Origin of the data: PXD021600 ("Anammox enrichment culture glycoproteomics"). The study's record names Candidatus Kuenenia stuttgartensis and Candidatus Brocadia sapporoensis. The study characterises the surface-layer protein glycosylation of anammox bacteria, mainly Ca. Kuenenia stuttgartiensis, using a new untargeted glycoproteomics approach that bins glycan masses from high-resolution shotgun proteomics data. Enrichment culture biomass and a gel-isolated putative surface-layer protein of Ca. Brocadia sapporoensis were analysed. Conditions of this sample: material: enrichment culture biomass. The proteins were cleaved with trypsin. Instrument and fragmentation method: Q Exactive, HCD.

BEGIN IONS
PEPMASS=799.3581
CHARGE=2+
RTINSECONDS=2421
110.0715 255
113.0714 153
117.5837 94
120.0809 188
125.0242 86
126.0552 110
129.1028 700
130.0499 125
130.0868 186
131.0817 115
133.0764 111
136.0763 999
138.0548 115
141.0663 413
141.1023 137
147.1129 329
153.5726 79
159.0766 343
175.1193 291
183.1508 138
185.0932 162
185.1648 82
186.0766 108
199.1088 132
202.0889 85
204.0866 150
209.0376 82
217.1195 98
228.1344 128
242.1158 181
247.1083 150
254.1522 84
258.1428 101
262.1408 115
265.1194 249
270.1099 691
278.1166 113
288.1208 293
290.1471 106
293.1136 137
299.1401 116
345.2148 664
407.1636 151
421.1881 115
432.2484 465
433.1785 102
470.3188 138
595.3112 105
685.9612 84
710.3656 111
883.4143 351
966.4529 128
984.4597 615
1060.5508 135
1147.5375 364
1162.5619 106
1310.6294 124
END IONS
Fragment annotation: 147.1129 y1, 345.2148 y3, 432.2484 y4, 595.3112 y5, 883.4143 y8, 984.4597 y9, 1147.5375 y10, 159.0766 b2, 288.1208 b3, 129.1028 y1-H2O, 130.0868 y1-NH3, 966.4529 y9-H2O, 141.0663 b2-H2O, 270.1099 b3-H2O, 433.1785 b4-H2O, 131.0817 a2, 185.0932 SP internal, 199.1088 PT internal, 247.1083 YT-H2O internal, 265.1194 YT internal, 278.1166 NY internal, 293.1136 EY internal, 136.0763 Y immonium
Peptide: GTEYYTSSNYSPTK
Certainty: 99%
Chemical formula: C70H100N16O27
Monoisotopic mass: 1596.6944 Da
Error: +4.5 ppm
Explained intensity: 65%
Backbone bonds with an ion: 9 of 13
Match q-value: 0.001
Observed mass: 1596.702 Da